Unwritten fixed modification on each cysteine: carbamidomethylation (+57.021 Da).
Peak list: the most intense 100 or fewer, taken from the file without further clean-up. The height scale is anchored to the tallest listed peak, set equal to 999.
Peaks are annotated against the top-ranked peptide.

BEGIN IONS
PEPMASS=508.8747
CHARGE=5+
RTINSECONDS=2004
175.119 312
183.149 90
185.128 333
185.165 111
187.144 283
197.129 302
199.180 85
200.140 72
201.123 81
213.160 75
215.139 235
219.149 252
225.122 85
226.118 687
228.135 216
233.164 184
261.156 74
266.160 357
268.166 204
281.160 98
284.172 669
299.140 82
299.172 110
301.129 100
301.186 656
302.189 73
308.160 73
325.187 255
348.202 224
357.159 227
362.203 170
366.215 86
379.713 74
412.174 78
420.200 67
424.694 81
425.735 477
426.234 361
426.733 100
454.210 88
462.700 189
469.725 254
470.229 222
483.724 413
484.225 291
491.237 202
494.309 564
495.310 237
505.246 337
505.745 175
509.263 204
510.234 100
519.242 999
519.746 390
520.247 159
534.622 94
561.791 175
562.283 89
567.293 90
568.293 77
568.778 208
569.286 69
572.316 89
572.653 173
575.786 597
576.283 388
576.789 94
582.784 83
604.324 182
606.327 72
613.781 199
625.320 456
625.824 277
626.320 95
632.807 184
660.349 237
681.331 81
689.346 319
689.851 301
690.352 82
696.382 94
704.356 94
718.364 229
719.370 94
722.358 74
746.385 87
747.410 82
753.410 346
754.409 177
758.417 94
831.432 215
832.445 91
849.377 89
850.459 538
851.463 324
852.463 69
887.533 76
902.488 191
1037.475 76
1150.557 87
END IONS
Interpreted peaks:
284.17  y2
494.31  y4
696.38  y6
753.41  y7
850.46  y8
425.74  y8++
215.14  b2
483.72  b9++
1037.48  b10
519.24  b10++
1150.56  b11
575.79  b11++
625.32  b12++
689.35  b13++
266.16  y2-H2O
197.13  b2-H2O
268.17  b3-H2O
187.14  a2
226.12  PGA internal
325.19  VPGA internal
348.20  PIH internal
357.16  PGAM internal
454.21  PGAMP internal
567.29  PGAMPI internal
426.23  y8++ 13C
426.73  y8++ 13C2
484.23  b9++ 13C
495.31  y4 13C
519.75  b10++ 13C
520.25  b10++ 13C2
576.28  b11++ 13C
576.79  b11++ 13C2
625.82  b12++ 13C
626.32  b12++ 13C2
689.85  b13++ 13C
690.35  b13++ 13C2
754.41  y7 13C
851.46  y8 13C
852.46  y8 13C2
Best match: LTAYHEGGHALVQLTVPGAMPIHK (99%)
Modified residues: none
Calculated monoisotopic mass: 2539.3369 Da
Precursor error: +0.1 ppm
Cleavages seen: 11 of 23
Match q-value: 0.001

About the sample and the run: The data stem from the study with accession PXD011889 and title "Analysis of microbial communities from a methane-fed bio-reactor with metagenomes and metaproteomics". Microbial communities from a methane-fed bioreactor using selenate as the electron acceptor were studied to link community members to methane oxidation and selenate reduction. Metagenomes from biological replicates served as the protein database for metaproteomic detection of expressed proteins. The sample: organism: bioreactor microbial community (Methylocystis, Pseudoxanthomonas, Meiothermus); treatment: methane with selenate as electron acceptor. Enzyme: trypsin. The instrument was Q Exactive Plus, and the fragmentation method was HCD.